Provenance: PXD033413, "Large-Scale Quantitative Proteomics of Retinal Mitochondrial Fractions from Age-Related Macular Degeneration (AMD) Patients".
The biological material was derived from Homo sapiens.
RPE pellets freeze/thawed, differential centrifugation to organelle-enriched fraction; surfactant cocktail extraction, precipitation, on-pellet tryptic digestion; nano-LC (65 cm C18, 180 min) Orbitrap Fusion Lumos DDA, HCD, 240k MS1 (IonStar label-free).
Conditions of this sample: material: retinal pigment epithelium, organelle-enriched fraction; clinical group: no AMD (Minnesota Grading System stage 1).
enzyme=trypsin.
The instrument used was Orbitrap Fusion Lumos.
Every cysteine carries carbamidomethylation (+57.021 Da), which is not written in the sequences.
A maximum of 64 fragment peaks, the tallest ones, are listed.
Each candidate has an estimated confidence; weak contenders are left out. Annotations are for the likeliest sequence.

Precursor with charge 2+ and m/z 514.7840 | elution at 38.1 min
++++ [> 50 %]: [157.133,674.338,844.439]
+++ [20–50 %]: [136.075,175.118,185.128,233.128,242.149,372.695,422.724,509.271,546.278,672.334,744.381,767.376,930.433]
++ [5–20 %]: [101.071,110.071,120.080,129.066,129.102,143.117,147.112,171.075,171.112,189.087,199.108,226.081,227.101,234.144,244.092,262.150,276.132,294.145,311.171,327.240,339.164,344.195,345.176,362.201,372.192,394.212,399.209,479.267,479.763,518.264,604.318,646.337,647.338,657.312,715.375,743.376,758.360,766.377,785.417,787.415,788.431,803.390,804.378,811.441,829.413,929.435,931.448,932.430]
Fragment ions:
m/z 175.12: y1 +R
m/z 262.15: y2 +S
m/z 399.21: y3 +H
m/z 546.28: y4 +F
m/z 674.34: y5 +Q
m/z 787.42: y6 +L
m/z 394.21: y6++
m/z 844.44: y7 +G
m/z 422.72: y7++
m/z 479.27: y8++ +L
m/z 185.13: b2 +AL
m/z 242.15: b3 +G
m/z 657.31: y5-NH3
m/z 157.13: a2
m/z 143.12: int. LG-CO
m/z 171.11: int. LG
m/z 276.13: int. QF
m/z 101.07: immonium Q
m/z 110.07: immonium H
m/z 120.08: immonium F
Top hit: ALGLQFHSR
Reliability: very high, 99%
PTMs: none | Elemental formula: C46H73N15O12 | Precursor mass error: -2.8 ppm | Cleavages seen: 8 of 8 | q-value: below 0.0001 | Taxon: Homo sapiens | Order not shown by the fragments: none